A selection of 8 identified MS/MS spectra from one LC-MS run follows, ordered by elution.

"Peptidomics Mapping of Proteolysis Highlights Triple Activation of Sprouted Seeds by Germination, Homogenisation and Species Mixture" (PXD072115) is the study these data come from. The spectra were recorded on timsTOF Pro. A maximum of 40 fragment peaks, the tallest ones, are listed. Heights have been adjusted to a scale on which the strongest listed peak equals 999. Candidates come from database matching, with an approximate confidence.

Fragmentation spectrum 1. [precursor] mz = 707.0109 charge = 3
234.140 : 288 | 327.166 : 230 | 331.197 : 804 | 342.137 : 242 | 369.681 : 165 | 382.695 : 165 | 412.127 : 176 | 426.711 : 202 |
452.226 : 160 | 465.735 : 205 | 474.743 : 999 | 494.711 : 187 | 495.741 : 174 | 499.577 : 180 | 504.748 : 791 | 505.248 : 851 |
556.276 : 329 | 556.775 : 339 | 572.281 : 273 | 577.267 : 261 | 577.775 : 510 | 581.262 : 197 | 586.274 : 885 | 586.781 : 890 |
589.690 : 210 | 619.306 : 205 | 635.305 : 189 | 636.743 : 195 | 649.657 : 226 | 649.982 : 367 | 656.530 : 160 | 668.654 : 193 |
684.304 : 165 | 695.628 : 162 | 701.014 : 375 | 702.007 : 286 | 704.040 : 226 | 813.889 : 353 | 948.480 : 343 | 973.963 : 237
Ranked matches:
1) TAAHRPETGSYPTQQYPSK - probable, 90%
Error: -1.0 ppm; Intensity explained: 66%; Protein match: P24 oleosin (LOC101509783, A0A1S2XJM3); Precursor neutral mass: 2118.011 Da
Explained peaks:
234.140 : 288 [y2] | 327.166 : 230 [int PTQ] | 331.197 : 804 [y3] | 342.137 : 242 [?] | 369.681 : 165 [?] | 382.695 : 165 [?] | 412.127 : 176 [?] | 426.711 : 202 [?] |
452.226 : 160 [b9-H2O++] | 465.735 : 205 [y8-H2O++] | 474.743 : 999 [y8++] | 494.711 : 187 [?] | 495.741 : 174 [b10-H2O++] | 499.577 : 180 [?] | 504.748 : 791 [b10++] | 505.248 : 851 [b10++ 13C] |
556.276 : 329 [y9++] | 556.775 : 339 [y9++ 13C] | 572.281 : 273 [?] | 577.267 : 261 [b11-H2O++] | 577.775 : 510 [b11-NH3++] | 581.262 : 197 [?] | 586.274 : 885 [b11++] | 586.781 : 890 [b11++ 13C] |
589.690 : 210 [?] | 619.306 : 205 [y11-H2O++] | 635.305 : 189 [?] | 636.743 : 195 [?] | 649.657 : 226 [?] | 649.982 : 367 [?] | 656.530 : 160 [?] | 668.654 : 193 [?] |
684.304 : 165 [?] | 695.628 : 162 [?] | 701.014 : 375 [precursor-H2O+++] | 702.007 : 286 [?] | 704.040 : 226 [?] | 813.889 : 353 [?] | 948.480 : 343 [y8] | 973.963 : 237 [y17++]

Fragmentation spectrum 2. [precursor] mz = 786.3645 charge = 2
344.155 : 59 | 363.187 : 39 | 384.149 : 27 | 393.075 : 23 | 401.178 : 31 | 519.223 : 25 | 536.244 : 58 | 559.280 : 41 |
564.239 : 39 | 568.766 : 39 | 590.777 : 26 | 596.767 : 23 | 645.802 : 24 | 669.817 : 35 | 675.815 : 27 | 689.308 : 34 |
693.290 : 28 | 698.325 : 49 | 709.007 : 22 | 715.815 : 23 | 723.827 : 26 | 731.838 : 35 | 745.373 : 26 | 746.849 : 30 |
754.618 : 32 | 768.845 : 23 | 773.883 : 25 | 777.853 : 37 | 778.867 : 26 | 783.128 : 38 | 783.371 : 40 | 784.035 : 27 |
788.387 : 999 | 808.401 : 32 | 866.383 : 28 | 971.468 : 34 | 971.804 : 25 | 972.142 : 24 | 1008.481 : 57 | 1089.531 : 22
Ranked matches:
1) SQQGYEATKDTVSSA - confident, 99%
Error: +2.1 ppm; Intensity explained: 25%; Protein match: Seed biotin-containing protein SBP65 (LOC101504303, A0A1S2XET4); Precursor neutral mass: 1570.714 Da
Explained peaks:
344.155 : 59 [b3] | 363.187 : 39 [y4] | 384.149 : 27 [b4-NH3] | 393.075 : 23 [?] | 401.178 : 31 [b4] | 519.223 : 25 [?] | 536.244 : 58 [a5] | 559.280 : 41 [?] |
564.239 : 39 [b5] | 568.766 : 39 [?] | 590.777 : 26 [?] | 596.767 : 23 [b11-NH3++] | 645.802 : 24 [b12-H2O++] | 669.817 : 35 [y13-H2O++] | 675.815 : 27 [?] | 689.308 : 34 [b13-H2O++] |
693.290 : 28 [b6] | 698.325 : 49 [b13++] | 709.007 : 22 [?] | 715.815 : 23 [?] | 723.827 : 26 [?] | 731.838 : 35 [?] | 745.373 : 26 [?] | 746.849 : 30 [?] |
754.618 : 32 [?] | 768.845 : 23 [?] | 773.883 : 25 [?] | 777.853 : 37 [precursor-NH3++] | 778.867 : 26 [?] | 783.128 : 38 [?] | 783.371 : 40 [?] | 784.035 : 27 [?] |
788.387 : 999 [?] | 808.401 : 32 [y8] | 866.383 : 28 [?] | 971.468 : 34 [?] | 971.804 : 25 [?] | 972.142 : 24 [?] | 1008.481 : 57 [y10] | 1089.531 : 22 [?]

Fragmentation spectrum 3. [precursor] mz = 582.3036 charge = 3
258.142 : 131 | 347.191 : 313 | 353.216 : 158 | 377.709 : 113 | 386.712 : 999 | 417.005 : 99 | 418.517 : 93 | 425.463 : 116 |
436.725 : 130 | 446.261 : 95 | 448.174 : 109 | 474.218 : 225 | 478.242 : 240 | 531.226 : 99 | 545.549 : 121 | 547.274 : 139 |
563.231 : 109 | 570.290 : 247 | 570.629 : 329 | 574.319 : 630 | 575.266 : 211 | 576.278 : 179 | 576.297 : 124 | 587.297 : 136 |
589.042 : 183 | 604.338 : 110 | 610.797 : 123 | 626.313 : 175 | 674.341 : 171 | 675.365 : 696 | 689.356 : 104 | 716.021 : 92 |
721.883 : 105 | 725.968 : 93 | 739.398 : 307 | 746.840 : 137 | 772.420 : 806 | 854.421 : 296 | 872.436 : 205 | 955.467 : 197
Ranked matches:
1) EGVIKTEDTPTGAVAEK - probable, 90%
Error: -0.1 ppm; Intensity explained: 62%; Protein match: Late embryogenesis abundant protein At3g53040-like (LOC101494467, A0A1S2Y0W2); Precursor neutral mass: 1743.889 Da
Explained peaks:
258.142 : 131 [a3] | 347.191 : 313 [y3] | 353.216 : 158 [?] | 377.709 : 113 [y8-H2O++] | 386.712 : 999 [y8++] | 417.005 : 99 [?] | 418.517 : 93 [?] | 425.463 : 116 [?] |
436.725 : 130 [b8++] | 446.261 : 95 [y4] | 448.174 : 109 [?] | 474.218 : 225 [int KTED] | 478.242 : 240 [b9-H2O++] | 531.226 : 99 [?] | 545.549 : 121 [?] | 547.274 : 139 [?] |
563.231 : 109 [?] | 570.290 : 247 [?] | 570.629 : 329 [?] | 574.319 : 630 [y6] | 575.266 : 211 [?] | 576.278 : 179 [?] | 576.297 : 124 [precursor-H2O+++] | 587.297 : 136 [?] |
589.042 : 183 [?] | 604.338 : 110 [?] | 610.797 : 123 [?] | 626.313 : 175 [?] | 674.341 : 171 [?] | 675.365 : 696 [y7] | 689.356 : 104 [?] | 716.021 : 92 [?] |
721.883 : 105 [?] | 725.968 : 93 [?] | 739.398 : 307 [b7-H2O] | 746.840 : 137 [?] | 772.420 : 806 [y8] | 854.421 : 296 [b8-H2O] | 872.436 : 205 [b8] | 955.467 : 197 [b9-H2O]

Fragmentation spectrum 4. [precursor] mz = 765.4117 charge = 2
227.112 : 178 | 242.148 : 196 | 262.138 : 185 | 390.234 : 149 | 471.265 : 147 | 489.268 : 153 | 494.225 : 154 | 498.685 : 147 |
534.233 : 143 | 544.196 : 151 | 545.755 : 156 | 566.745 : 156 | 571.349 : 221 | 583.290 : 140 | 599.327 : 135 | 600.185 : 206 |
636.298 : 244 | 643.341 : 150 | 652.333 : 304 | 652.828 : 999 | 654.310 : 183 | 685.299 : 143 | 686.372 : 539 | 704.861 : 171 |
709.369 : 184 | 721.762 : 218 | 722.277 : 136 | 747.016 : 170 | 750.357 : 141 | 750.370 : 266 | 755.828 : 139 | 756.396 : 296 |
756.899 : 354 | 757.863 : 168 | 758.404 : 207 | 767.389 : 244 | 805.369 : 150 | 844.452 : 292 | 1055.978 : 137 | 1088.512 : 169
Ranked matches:
1) LLSKEDQGGIQVDK - probable, 85%
2) other - unlikely, 15%
Error: -0.5 ppm; Intensity explained: 31%; Protein match: Uncharacterized protein LOC101498325 (LOC101498325, A0A3Q7XRS6); Precursor neutral mass: 1528.809 Da
Explained peaks:
227.112 : 178 [?] | 242.148 : 196 [?] | 262.138 : 185 [y2] | 390.234 : 149 [?] | 471.265 : 147 [y4-H2O] | 489.268 : 153 [y4] | 494.225 : 154 [?] | 498.685 : 147 [?] |
534.233 : 143 [?] | 544.196 : 151 [?] | 545.755 : 156 [?] | 566.745 : 156 [?] | 571.349 : 221 [b5] | 583.290 : 140 [?] | 599.327 : 135 [?] | 600.185 : 206 [?] |
636.298 : 244 [?] | 643.341 : 150 [?] | 652.333 : 304 [y12++] | 652.828 : 999 [?] | 654.310 : 183 [?] | 685.299 : 143 [?] | 686.372 : 539 [b6] | 704.861 : 171 [?] |
709.369 : 184 [?] | 721.762 : 218 [?] | 722.277 : 136 [?] | 747.016 : 170 [?] | 750.357 : 141 [?] | 750.370 : 266 [?] | 755.828 : 139 [?] | 756.396 : 296 [precursor-H2O++] |
756.899 : 354 [precursor-NH3++] | 757.863 : 168 [?] | 758.404 : 207 [?] | 767.389 : 244 [?] | 805.369 : 150 [?] | 844.452 : 292 [y8] | 1055.978 : 137 [?] | 1088.512 : 169 [y10]

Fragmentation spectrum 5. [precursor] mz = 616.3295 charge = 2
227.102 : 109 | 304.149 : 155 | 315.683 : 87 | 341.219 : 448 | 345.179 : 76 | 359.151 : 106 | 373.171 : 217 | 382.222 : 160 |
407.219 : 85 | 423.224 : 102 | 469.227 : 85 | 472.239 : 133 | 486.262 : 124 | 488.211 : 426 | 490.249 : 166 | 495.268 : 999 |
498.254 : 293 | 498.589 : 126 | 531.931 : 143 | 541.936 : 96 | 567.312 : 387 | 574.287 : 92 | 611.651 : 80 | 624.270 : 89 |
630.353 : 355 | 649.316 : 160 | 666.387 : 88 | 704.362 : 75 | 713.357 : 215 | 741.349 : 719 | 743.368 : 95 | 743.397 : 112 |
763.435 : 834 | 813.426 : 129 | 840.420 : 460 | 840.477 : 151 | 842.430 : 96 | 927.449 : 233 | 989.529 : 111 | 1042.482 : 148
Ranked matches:
1) ELPEPVPEPPK - confident, 99%
Error: -4.2 ppm; Intensity explained: 40%; Protein match: Alpha-1,4 glucan phosphorylase (LOC101506144, A0A1S2XHJ1); Precursor neutral mass: 1230.644 Da
Explained peaks:
227.102 : 109 [?] | 304.149 : 155 [?] | 315.683 : 87 [?] | 341.219 : 448 [y3] | 345.179 : 76 [?] | 359.151 : 106 [?] | 373.171 : 217 [?] | 382.222 : 160 [y7++] |
407.219 : 85 [?] | 423.224 : 102 [int PEPV] | 469.227 : 85 [b4] | 472.239 : 133 [?] | 486.262 : 124 [y9-H2O++] | 488.211 : 426 [?] | 490.249 : 166 [?] | 495.268 : 999 [y9++] |
498.254 : 293 [?] | 498.589 : 126 [?] | 531.931 : 143 [?] | 541.936 : 96 [?] | 567.312 : 387 [y5] | 574.287 : 92 [?] | 611.651 : 80 [?] | 624.270 : 89 [?] |
630.353 : 355 [?] | 649.316 : 160 [int PEPVPE] | 666.387 : 88 [y6] | 704.362 : 75 [?] | 713.357 : 215 [?] | 741.349 : 719 [?] | 743.368 : 95 [?] | 743.397 : 112 [?] |
763.435 : 834 [y7] | 813.426 : 129 [?] | 840.420 : 460 [?] | 840.477 : 151 [?] | 842.430 : 96 [?] | 927.449 : 233 [?] | 989.529 : 111 [y9] | 1042.482 : 148 [?]

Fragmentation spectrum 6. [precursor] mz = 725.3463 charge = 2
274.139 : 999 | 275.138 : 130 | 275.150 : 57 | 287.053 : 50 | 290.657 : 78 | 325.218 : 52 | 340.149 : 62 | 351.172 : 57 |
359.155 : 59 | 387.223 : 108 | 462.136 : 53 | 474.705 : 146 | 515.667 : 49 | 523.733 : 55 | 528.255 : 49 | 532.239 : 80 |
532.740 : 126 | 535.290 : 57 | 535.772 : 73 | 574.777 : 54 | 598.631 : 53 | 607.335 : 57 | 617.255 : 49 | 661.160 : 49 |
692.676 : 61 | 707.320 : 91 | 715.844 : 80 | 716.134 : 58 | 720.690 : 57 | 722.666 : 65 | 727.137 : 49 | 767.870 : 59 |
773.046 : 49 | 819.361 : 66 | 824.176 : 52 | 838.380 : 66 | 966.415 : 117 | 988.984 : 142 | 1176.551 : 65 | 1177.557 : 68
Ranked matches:
1) EVELNHDEPLPSA - probable, 85%
2) other - unlikely, 15%
Error: -0.2 ppm; Intensity explained: 46%; Protein match: Oil body-associated protein 1A (LOC101500351, A0A1S2YB75); Precursor neutral mass: 1448.678 Da
Explained peaks:
274.139 : 999 [y3] | 275.138 : 130 [?] | 275.150 : 57 [?] | 287.053 : 50 [?] | 290.657 : 78 [?] | 325.218 : 52 [?] | 340.149 : 62 [b3-H2O] | 351.172 : 57 [?] |
359.155 : 59 [?] | 387.223 : 108 [y4] | 462.136 : 53 [?] | 474.705 : 146 [b8-H2O++] | 515.667 : 49 [?] | 523.733 : 55 [?] | 528.255 : 49 [?] | 532.239 : 80 [b9++] |
532.740 : 126 [?] | 535.290 : 57 [?] | 535.772 : 73 [?] | 574.777 : 54 [?] | 598.631 : 53 [?] | 607.335 : 57 [?] | 617.255 : 49 [?] | 661.160 : 49 [?] |
692.676 : 61 [?] | 707.320 : 91 [?] | 715.844 : 80 [?] | 716.134 : 58 [?] | 720.690 : 57 [?] | 722.666 : 65 [?] | 727.137 : 49 [?] | 767.870 : 59 [?] |
773.046 : 49 [?] | 819.361 : 66 [b7-H2O] | 824.176 : 52 [?] | 838.380 : 66 [?] | 966.415 : 117 [b8] | 988.984 : 142 [?] | 1176.551 : 65 [b10] | 1177.557 : 68 [b10 13C]

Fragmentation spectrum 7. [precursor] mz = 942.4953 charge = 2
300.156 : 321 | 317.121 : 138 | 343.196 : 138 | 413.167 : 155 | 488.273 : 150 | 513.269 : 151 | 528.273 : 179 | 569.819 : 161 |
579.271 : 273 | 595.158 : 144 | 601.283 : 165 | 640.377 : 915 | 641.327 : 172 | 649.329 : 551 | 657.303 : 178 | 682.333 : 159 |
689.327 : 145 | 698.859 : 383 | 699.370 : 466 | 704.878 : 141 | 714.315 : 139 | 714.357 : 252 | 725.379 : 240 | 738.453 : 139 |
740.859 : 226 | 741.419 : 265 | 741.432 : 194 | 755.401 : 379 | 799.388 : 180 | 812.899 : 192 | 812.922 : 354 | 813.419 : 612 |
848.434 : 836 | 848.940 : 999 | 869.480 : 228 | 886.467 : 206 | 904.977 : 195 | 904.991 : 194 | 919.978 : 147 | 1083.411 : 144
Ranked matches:
1) VVERGVTQEGQGGVLDAIG - confident, 99%
Error: +0.6 ppm; Intensity explained: 58%; Protein match: Seed biotin-containing protein SBP65 (LOC101504303, A0A1S2XET4); Precursor neutral mass: 1882.976 Da
Explained peaks:
300.156 : 321 [int LDA] | 317.121 : 138 [?] | 343.196 : 138 [?] | 413.167 : 155 [?] | 488.273 : 150 [y5] | 513.269 : 151 [?] | 528.273 : 179 [b10++] | 569.819 : 161 [?] |
579.271 : 273 [?] | 595.158 : 144 [?] | 601.283 : 165 [?] | 640.377 : 915 [b6] | 641.327 : 172 [?] | 649.329 : 551 [b13++] | 657.303 : 178 [?] | 682.333 : 159 [?] |
689.327 : 145 [?] | 698.859 : 383 [b14++] | 699.370 : 466 [?] | 704.878 : 141 [?] | 714.315 : 139 [?] | 714.357 : 252 [?] | 725.379 : 240 [?] | 738.453 : 139 [?] |
740.859 : 226 [?] | 741.419 : 265 [?] | 741.432 : 194 [b7] | 755.401 : 379 [b15++] | 799.388 : 180 [?] | 812.899 : 192 [?] | 812.922 : 354 [b16++] | 813.419 : 612 [b16++ 13C] |
848.434 : 836 [b17++] | 848.940 : 999 [b17++ 13C] | 869.480 : 228 [b8] | 886.467 : 206 [y10] | 904.977 : 195 [b18++] | 904.991 : 194 [?] | 919.978 : 147 [?] | 1083.411 : 144 [?]

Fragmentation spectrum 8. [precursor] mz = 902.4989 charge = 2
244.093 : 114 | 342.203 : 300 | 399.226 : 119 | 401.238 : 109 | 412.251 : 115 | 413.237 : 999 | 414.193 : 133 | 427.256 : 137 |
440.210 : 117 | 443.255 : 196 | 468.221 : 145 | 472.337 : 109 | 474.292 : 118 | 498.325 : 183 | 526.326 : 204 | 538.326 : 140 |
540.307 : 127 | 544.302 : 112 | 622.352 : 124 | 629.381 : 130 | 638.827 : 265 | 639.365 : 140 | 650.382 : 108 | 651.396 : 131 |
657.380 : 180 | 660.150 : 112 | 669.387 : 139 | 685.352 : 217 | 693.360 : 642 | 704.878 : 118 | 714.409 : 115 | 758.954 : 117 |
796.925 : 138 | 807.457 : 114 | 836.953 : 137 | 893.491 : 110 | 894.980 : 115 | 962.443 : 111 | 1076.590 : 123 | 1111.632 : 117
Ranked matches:
1) VITETLGGQVLGKFVEN - probable, 85%
2) other - unlikely, 15%
Error: +3.0 ppm; Intensity explained: 27%; Protein match: Late embryogenesis abundant protein D-34-like isoform X1 (LOC101495601, A0A1S3DX03); Precursor neutral mass: 1802.983 Da
Explained peaks:
244.093 : 114 [y2-H2O] | 342.203 : 300 [?] | 399.226 : 119 [?] | 401.238 : 109 [?] | 412.251 : 115 [?] | 413.237 : 999 [?] | 414.193 : 133 [?] | 427.256 : 137 [?] |
440.210 : 117 [?] | 443.255 : 196 [b4] | 468.221 : 145 [?] | 472.337 : 109 [?] | 474.292 : 118 [?] | 498.325 : 183 [?] | 526.326 : 204 [?] | 538.326 : 140 [?] |
540.307 : 127 [?] | 544.302 : 112 [b5] | 622.352 : 124 [y12-NH3++] | 629.381 : 130 [?] | 638.827 : 265 [?] | 639.365 : 140 [b6-H2O] | 650.382 : 108 [?] | 651.396 : 131 [?] |
657.380 : 180 [b6] | 660.150 : 112 [?] | 669.387 : 139 [?] | 685.352 : 217 [?] | 693.360 : 642 [y6] | 704.878 : 118 [?] | 714.409 : 115 [b7] | 758.954 : 117 [?] |
796.925 : 138 [?] | 807.457 : 114 [?] | 836.953 : 137 [?] | 893.491 : 110 [precursor-H2O++] | 894.980 : 115 [?] | 962.443 : 111 [?] | 1076.590 : 123 [?] | 1111.632 : 117 [b11]